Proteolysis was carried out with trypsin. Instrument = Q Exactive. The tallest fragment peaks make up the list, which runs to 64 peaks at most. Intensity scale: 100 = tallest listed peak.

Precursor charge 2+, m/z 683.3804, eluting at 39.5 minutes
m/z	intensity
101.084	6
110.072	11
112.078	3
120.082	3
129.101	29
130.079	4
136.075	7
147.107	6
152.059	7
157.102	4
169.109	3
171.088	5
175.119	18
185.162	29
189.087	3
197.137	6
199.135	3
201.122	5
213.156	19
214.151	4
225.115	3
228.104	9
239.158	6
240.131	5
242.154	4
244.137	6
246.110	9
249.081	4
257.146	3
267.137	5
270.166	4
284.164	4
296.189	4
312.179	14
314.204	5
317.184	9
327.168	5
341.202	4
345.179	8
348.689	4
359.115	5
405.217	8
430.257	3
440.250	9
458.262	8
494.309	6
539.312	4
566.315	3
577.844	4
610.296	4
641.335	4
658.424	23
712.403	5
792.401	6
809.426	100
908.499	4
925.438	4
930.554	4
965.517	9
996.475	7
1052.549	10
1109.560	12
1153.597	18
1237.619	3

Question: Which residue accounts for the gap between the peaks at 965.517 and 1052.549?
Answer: The match is serine (S): gap 87.032, residue mass 87.032.

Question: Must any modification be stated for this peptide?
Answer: No.

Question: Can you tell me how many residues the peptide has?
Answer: It has 13 residues.

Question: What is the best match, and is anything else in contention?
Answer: LVTSGVPATVEHR
Match confidence: almost certain, 99%

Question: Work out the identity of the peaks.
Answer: 809.426 -> y7, 175.119 -> y1, 1153.597 -> y11, 312.179 -> y2, 110.072 -> Imm-H, 1052.549 -> y10, 965.517 -> y9, 246.110 -> int. TSG, 440.250 -> b5-H2O, 458.262 -> b5, 405.217 -> y7 2+, 345.179 -> int. VTSG, 792.401 -> y7-NH3, 201.122 -> int. VT, 314.204 -> b3, 641.335 -> y5, 908.499 -> y8, 189.087 -> int. TS
Probable co-eluting peptide: KQLADSLYGTNR [z=2] - 610.296 -> y5, 925.438 -> y8, 996.475 -> y9, 1109.560 -> y10, 1237.619 -> y11